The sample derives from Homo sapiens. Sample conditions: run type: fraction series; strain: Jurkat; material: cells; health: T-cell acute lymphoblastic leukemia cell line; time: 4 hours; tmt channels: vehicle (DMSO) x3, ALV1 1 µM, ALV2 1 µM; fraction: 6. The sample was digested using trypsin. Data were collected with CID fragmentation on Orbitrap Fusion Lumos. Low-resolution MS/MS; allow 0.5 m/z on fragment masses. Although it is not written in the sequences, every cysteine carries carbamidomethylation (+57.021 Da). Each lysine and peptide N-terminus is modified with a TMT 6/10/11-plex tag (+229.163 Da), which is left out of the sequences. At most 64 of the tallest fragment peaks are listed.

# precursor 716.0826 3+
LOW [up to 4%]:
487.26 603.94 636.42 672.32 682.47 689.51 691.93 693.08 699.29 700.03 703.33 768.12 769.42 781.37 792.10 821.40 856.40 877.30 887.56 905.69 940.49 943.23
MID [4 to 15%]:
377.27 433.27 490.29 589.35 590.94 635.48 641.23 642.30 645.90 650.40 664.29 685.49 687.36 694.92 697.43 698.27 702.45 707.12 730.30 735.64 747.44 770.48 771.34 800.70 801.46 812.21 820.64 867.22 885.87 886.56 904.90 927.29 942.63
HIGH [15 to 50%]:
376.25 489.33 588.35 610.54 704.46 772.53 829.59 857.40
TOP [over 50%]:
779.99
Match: VASPLDQNGSFNVVIK
Chance of being right: 99%
PTMs: only the fixed ones | Calculated monoisotopic mass: 2145.2199 Da | Precursor error: +2.8 ppm | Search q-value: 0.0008 | Taxon: Homo sapiens | Measured neutral mass: 2145.226 Da | Residues whose order the peaks leave open: V1-S3, P4-L5, D6-Q7, N8-F11
Peaks accounted for: 376.25 -> y1, 377.27 -> y1 isotope, 487.26 -> b3, 489.33 -> y2, 490.29 -> y2 isotope, 588.35 -> y3, 589.35 -> y3 isotope, 687.36 -> y4, 697.43 -> b5, 779.99 -> b13^2+, 801.46 -> y5, 820.64 -> b14-18^2+, 829.59 -> b14^2+, 885.87 -> b15^2+, 940.49 -> b7